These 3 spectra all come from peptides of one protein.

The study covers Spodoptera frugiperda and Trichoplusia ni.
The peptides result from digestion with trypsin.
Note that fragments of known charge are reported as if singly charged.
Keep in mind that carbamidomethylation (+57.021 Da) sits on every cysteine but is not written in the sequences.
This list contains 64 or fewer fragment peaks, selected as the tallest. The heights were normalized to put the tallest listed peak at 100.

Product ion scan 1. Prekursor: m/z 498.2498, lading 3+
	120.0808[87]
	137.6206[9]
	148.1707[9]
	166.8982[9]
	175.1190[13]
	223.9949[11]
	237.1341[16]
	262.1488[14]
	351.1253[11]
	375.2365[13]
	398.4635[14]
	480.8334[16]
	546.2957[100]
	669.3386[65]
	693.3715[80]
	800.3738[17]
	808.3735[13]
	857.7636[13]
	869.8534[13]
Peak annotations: y1 (175.1190) | y2 (262.1488) | y3 (375.2365) | y5 (546.2957) | y6 (693.3715) | b2 (237.1341) | b6 (669.3386) | b7 (800.3738) | immonium F (120.0808)
Putative peptide: VHVEGFMFGNLSR
Match probability: 0.99
Also possible: -

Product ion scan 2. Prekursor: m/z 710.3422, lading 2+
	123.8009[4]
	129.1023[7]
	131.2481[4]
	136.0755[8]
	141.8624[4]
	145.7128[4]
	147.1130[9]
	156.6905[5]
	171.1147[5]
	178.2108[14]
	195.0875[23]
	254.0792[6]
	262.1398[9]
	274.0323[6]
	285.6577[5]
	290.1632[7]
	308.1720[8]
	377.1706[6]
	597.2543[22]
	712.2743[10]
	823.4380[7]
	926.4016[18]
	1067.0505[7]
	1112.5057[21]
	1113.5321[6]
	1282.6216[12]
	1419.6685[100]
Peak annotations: y1 (147.1130) | y2 (262.1398) | y3 (377.1706) | y5 (597.2543) | y6 (712.2743) | y8 (926.4016) | y10 (1112.5057) | y12 (1282.6216) | b2 (195.0875) | b3 (308.1720) | b8 (823.4380) | y1-H2O (129.1023) | b3-H2O (290.1632) | p (1419.6685) | internal-GI (171.1147) | immonium Y (136.0755)
Putative peptide: HGISVTIDGYDDK
Match probability: 0.99
Also possible: -

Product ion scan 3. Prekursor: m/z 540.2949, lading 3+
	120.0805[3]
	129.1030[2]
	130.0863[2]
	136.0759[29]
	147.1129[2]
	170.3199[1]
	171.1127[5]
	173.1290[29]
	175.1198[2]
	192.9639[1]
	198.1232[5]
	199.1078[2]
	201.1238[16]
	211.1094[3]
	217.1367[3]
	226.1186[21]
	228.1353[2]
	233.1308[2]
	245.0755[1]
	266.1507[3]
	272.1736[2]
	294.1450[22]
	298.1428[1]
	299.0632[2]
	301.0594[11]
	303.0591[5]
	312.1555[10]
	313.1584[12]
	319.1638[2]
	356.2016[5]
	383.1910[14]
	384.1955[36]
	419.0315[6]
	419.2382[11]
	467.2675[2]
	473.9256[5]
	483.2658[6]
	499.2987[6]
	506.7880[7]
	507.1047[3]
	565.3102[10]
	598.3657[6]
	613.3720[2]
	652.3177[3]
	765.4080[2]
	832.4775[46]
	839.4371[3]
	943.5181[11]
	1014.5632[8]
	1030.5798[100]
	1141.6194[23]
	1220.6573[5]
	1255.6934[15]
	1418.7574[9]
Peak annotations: y1 (175.1198) | y2 (272.1736) | y4 (499.2987) | y5 (598.3657) | y7 (832.4775) | y8(2+) (467.2675) | y9 (1030.5798) | y11 (1255.6934) | y11(3+) (419.2382) | y12 (1418.7574) | b2 (201.1238) | y9-H2O(2+) (506.7880) | y10-NH3 (1141.6194) | a2 (173.1290) | internal-PT-CO (171.1127) | internal-PQ-CO (198.1232) | internal-PT (199.1078) | internal-PQ (226.1186) | internal-NI (228.1353) | immonium Y (136.0759)
Putative peptide: SLYPQPTPHVNIPR
Match probability: 0.99
Also possible: -

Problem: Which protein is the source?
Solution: Insulin-degrading enzyme (LOC113505516, A0A7E5WU41, Trichoplusia ni).

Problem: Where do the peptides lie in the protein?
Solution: HGISVTIDGYDDK (615-627), VHVEGFMFGNLSR (713-725), SLYPQPTPHVNIPR (996-1009).

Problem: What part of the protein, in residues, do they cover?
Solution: covered=40; length=1016 residues; coverage=4%